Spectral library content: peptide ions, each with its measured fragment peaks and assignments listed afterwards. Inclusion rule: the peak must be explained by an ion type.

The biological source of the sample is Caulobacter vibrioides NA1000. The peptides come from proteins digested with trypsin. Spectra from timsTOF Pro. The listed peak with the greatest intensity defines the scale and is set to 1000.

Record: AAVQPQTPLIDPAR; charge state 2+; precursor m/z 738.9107
242.15   230 (b3); 327.16   144 (PQT internal);
342.21   92 (a4); 370.21   242 (b4);
432.76   188 (y8-H2O^2); 458.24   161 (y4);
554.31   476 (y10^2); 571.32   75 (y5);
618.34   69 (y11^2); 667.88   221 (y12^2);
678.35   94 (b7-H2O); 696.36   234 (b7);
730.40   144 (precursor-NH3^2); 781.46   562 (y7);
882.50   376 (y8); 1090.61   73 (y10-NH3);
1107.61   1000 (y10); 1134.62   83 (b11)
Posterior probability: 99%